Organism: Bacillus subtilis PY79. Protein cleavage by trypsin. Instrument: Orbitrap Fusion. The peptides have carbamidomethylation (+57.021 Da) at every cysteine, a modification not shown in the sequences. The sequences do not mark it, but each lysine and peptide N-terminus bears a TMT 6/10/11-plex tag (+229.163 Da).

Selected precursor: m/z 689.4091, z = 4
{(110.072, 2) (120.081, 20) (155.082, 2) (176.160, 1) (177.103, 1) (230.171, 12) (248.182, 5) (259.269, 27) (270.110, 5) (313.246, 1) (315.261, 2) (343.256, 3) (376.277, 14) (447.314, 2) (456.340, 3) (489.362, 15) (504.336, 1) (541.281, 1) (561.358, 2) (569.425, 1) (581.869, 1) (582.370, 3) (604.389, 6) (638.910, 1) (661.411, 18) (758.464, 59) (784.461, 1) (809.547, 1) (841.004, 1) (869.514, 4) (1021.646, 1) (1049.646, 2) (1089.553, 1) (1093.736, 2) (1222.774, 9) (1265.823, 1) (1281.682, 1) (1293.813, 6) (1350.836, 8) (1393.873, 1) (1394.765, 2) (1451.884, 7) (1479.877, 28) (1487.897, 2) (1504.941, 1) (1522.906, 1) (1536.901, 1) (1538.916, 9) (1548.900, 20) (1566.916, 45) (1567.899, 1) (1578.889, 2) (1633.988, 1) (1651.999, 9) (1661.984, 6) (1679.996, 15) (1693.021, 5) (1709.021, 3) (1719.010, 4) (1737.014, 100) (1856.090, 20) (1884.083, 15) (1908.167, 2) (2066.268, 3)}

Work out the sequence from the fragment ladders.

Charge 4+ and m/z 689.4091 put the neutral mass of the precursor at 2753.607 Da.

Beginning at water plus a proton (19.018), read the y ions from the C-terminus:
y1 376.277: +357.259 = K(+229.16)
y2 489.362: +113.085 = L/I
y3 604.389: +115.027 = D
y4 661.411: +57.022 = G
y5 758.464: +97.053 = P
Interval from the last y ion to the full peptide (MH+): 1996.15 = unidentified residues

Start at 1.007 (a proton) and follow the b series from the N-terminus:
b1 343.256: +342.249 = L/I with the terminal +229.16
b2 456.340: +113.084 = L/I
b3 569.425: +113.085 = L/I
b? 1093.736: +524.311 = unidentified residues
b? 1222.774: +129.038 = E
b? 1293.813: +71.039 = A
b? 1350.836: +57.023 = G
b? 1479.877: +129.041 = E
b? 1566.916: +87.039 = S
b? 1679.996: +113.080 = L/I
b? 1737.014: +57.018 = G
b? 1884.083: +147.069 = F

The complement of y 758.464 lies 113.07 from b 1884.083: L/I

Result: LLL<524.311>EAGESLGFLPGDLK, incomplete where a mass is shown. L = Leu or Ile.

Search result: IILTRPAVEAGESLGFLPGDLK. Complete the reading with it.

- TRPAV: calculated 524.307, observed 524.311
Peptide mass: 2753.610 Da (calculated).

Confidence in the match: very high
Peak annotations: 1737.01 (b15) | 758.46 (y5) | 1566.92 (b13) | 1479.88 (b12) | 1856.09 (a16) | 1548.90 (b13-H2O) | 120.08 (imm. F) | 661.41 (y4) | 1680.00 (b14) | 489.36 (y2) | 1884.08 (b16) | 376.28 (y1) | 230.17 (whole tag) | 1222.77 (b9) | 1538.92 (a13) | 1652.00 (a14) | 1350.84 (b11) | 1451.88 (a12) | 604.39 (y3) | 1661.98 (b14-H2O) | 1293.81 (b10) | 270.11 (int PGD) | 1719.01 (b15-H2O) | 1709.02 (a15) | 343.26 (b1) | 456.34 (b2) | 155.08 (int PG) | 315.26 (a1) | 1093.74 (b8) | 569.43 (b3) | 1265.82 (a10) | 809.55 (b5-NH3)